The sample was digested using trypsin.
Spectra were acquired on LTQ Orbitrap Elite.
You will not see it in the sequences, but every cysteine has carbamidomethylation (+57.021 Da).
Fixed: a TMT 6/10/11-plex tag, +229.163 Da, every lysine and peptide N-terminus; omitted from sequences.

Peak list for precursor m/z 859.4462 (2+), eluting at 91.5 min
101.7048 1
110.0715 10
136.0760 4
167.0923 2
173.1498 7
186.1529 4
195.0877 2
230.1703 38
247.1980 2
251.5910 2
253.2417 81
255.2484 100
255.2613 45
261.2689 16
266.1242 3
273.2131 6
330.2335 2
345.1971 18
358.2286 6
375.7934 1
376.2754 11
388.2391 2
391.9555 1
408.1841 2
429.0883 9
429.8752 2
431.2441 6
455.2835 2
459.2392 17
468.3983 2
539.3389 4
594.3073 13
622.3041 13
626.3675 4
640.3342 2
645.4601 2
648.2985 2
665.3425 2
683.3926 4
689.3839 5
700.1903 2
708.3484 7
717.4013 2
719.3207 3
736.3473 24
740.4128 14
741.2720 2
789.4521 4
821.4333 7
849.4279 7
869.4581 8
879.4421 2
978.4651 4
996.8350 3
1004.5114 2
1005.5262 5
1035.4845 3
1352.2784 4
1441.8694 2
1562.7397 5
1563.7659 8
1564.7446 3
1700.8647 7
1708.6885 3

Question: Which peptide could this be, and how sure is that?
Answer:
- DNYNLEGGSYK | near certain, 99%

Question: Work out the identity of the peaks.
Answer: 376.2754 = y1; 539.3389 = y2; 626.3675 = y3; 683.3926 = y4; 740.4128 = y5; 869.4581 = y6; 345.1971 = b1; 459.2392 = b2; 622.3041 = b3; 736.3473 = b4; 849.4279 = b5; 978.4651 = b6; 1035.4845 = b7; 719.3207 = b4-NH3; 431.2441 = a2; 594.3073 = a3; 708.3484 = a4; 821.4333 = a5; 136.0760 = imm Y; 230.1703 = whole tag

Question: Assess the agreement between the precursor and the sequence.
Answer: The calculated m/z equals 859.4435; accordingly, the error equals +3.1 ppm.

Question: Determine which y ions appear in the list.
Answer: y1, y2, y3, y4, y5 and y6.

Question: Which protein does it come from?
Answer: Complement factor H-related protein 5-like (A0A3Q2EAN1), residues 692 to 702.

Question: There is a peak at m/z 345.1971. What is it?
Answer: m/z 345.1971 corresponds to b1, i.e. the first residue (D), charge 1+.